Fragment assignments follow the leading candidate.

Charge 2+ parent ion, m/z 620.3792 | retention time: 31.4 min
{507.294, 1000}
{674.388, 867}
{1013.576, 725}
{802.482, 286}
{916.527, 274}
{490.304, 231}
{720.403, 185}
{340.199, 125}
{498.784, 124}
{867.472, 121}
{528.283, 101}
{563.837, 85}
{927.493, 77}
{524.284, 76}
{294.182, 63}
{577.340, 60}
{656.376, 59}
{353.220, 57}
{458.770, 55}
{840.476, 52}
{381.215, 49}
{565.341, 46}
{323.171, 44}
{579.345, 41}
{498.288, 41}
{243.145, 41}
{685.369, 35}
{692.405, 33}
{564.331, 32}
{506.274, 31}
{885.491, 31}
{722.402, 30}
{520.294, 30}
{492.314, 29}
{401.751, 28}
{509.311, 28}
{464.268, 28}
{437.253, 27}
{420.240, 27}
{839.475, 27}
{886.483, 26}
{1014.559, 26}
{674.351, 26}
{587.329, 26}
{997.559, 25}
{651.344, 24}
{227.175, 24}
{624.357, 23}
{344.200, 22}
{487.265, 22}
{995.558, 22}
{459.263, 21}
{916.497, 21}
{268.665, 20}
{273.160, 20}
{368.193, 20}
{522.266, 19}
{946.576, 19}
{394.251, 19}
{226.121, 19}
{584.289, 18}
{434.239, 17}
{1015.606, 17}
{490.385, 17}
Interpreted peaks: 507.294 is y(9)++, 674.388 is y(6), 1013.576 is y(9), 802.482 is y(7), 916.527 is y(8), 490.304 is y(4), 340.199 is internal PNK, 498.784 is y(9)-NH3++, 528.283 is internal PSPVF, 563.837 is y(10)++, 524.284 is internal PNKPS, 294.182 is y(2), 577.340 is y(5), 656.376 is y(6)-H2O, 458.770 is y(8)++, 381.215 is internal PSPV, 498.288 is y(9)-H2O++, 243.145 is internal NK, 437.253 is internal PNKP, 227.175 is b(2), 344.200 is internal PVF, 946.576 is b(9)
Rank 1: LLPNKPSPVFK (0.99)
Mods: none; Chemical formula: C60H98N14O14; Calculated monoisotopic mass: 1238.7387 Da; Precursor mass error: +4.2 ppm; Explained intensity: 75%; Bonds covered: 8 of 10; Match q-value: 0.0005; Source protein: MIF4G domain-containing protein (XAT740_LOCUS45282, A0A815Z5A5); Protein positions: 534-544; Order not shown by the fragments: P8-V9, F10-K11

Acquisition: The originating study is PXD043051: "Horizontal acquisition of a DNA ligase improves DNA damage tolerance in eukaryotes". Sample source (organism): Adineta vaga. The sample: material: whole animal soluble protein extract. Peptides were generated by digestion with trypsin. Instrument = timsTOF Pro.